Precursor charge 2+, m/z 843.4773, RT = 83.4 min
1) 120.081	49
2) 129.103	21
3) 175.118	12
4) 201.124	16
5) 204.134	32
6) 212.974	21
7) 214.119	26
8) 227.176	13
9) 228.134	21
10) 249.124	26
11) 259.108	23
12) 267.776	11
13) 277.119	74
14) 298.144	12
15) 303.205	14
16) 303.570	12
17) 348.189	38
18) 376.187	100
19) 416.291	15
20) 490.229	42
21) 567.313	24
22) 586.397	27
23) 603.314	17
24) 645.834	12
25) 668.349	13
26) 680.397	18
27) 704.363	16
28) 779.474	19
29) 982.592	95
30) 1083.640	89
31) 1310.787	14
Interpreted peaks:
m/z 204.13: y2 +GK
m/z 303.21: y3 +V
m/z 416.29: y4 +L
m/z 586.40: y6 +GI
m/z 982.59: y10
m/z 1083.64: y11 +T
m/z 1310.79: y13 +NI
m/z 277.12: b2 +[Formyl]-TF
m/z 376.19: b3 +V
m/z 490.23: b4 +N
m/z 603.31: b5 +I
m/z 704.36: b6 +T
m/z 129.10: y1-H2O
m/z 259.11: b2-H2O
m/z 249.12: a2
m/z 348.19: a3
m/z 214.12: internal-VN
m/z 227.18: internal-IL
m/z 228.13: internal-NI
m/z 567.31: internal-PAEVGI
m/z 120.08: F immonium
Proposed sequence: [Formyl]-TFVNITPAEVGILVGK - 90%
PTMs: formylation on the N-terminus | Chemical formula: C78H128N18O23 | Matched intensity: 84% | Bonds covered: 9 of 15 | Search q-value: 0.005 | Measured neutral mass: 1684.940 Da

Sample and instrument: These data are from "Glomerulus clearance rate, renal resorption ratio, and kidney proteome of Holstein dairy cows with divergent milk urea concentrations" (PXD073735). Source species: Bos taurus. Experimental condition: strain: German Holstein; material: kidney cortex and medulla; medium: total mixed ration, 15% crude protein. The sample was digested using trypsin. Measurements were performed with Q Exactive HF as the instrument.